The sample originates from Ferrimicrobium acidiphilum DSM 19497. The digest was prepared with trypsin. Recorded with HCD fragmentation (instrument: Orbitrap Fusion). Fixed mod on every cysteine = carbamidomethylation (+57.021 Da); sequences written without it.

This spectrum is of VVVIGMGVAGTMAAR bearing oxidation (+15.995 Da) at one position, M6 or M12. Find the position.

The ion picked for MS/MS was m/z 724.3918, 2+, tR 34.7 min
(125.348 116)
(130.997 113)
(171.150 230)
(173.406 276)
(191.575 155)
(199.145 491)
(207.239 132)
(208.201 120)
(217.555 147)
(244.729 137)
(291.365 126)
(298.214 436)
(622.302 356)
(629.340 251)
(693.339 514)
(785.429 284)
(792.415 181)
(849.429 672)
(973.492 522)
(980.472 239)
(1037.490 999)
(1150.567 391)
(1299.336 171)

Site assignment: M12 (VVVIGMGVAGTM(ox)AAR). When tested against y(6) at 622.302, y(7) at 693.339 and y(9) at 849.429, the placement at M12 holds and the placement at M6 does not.

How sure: 0.99
Fragment annotation:
622.30  y(6)
693.34  y(7)
849.43  y(9)
980.47  y(10)
1037.49  y(11)
1150.57  y(12)
199.15  b(2)
298.21  b(3)
629.34  y(7)-64
785.43  y(9)-64
973.49  y(11)-64
171.15  a(2)